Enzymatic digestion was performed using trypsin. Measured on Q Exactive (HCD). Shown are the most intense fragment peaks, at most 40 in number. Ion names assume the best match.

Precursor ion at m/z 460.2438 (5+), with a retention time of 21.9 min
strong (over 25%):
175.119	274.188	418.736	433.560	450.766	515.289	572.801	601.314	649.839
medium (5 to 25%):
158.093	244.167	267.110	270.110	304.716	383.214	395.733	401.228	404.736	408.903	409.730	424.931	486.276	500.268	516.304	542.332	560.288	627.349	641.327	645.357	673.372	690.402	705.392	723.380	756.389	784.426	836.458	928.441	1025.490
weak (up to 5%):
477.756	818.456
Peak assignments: 601.314 [y10^2+], 649.839 [y11^2+], 274.188 [y2], 450.766 [y7^2+], 515.289 [y8^2+], 572.801 [y9^2+], 433.560 [y11^3+], 418.736 [b8^2+], 175.119 [y1], 500.268 [b9^2+], 836.458 [b8], 409.730 [b8-H2O^2+], 645.357 [y5], 627.349 [y5-H2O], 784.426 [y6-NH3], 270.110 [int(PGD)], 401.228 [y6^2+], 267.110 [int(HE)], 641.327 [y11-NH3^2+], 383.214 [b7^2+], 158.093 [y1-NH3], 818.456 [b8-H2O]
ID: IKHEIGSAYPGDEVREIEVR 0.99
PTMs: none
Formula: C100H161N29O33
Monoisotopic mass: 2296.1812 Da
Precursor error: +0.6 ppm
Matched intensity: 72%
Bonds covered: 11 of 19
Order not shown by the fragments: I1-S7, E16-E18